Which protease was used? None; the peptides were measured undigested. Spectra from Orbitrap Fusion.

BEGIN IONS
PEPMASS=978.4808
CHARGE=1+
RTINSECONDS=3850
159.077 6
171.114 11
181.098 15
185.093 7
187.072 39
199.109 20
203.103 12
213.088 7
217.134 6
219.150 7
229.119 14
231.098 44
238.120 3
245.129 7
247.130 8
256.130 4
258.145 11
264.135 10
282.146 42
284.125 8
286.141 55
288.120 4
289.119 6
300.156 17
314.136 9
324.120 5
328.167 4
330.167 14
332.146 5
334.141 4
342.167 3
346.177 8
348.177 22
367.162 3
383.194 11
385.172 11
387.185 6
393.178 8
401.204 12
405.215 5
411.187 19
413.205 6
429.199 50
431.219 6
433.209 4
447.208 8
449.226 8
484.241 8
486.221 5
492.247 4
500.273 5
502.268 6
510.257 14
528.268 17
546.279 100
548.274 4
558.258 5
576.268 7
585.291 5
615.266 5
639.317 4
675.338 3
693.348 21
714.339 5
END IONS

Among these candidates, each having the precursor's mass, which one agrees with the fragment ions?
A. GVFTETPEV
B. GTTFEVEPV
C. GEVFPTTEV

Selected: C, GEVFPTTEV. b and y ion matches: 2 for A, 1 for B and 8 for C.

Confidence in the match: 0.99
Annotated peaks: 247.130: y_2 +EV, 348.177: y_3 +T, 449.226: y_4 +T, 546.279: y_5 +P, 693.348: y_6 +F, 187.072: b_2 +GE, 286.141: b_3 +V, 433.209: b_4 +F, 229.119: y_2-H2O, 330.167: y_3-H2O, 431.219: y_4-H2O, 528.268: y_5-H2O, 675.338: y_6-H2O, 159.077: a_2, 258.145: a_3, 405.215: a_4, 282.146: internal PTT-H2O, 300.156: internal PTT, 314.136: internal TTE-H2O, 328.167: internal FPT-H2O, 332.146: internal TTE, 346.177: internal FPT, 429.199: internal PTTE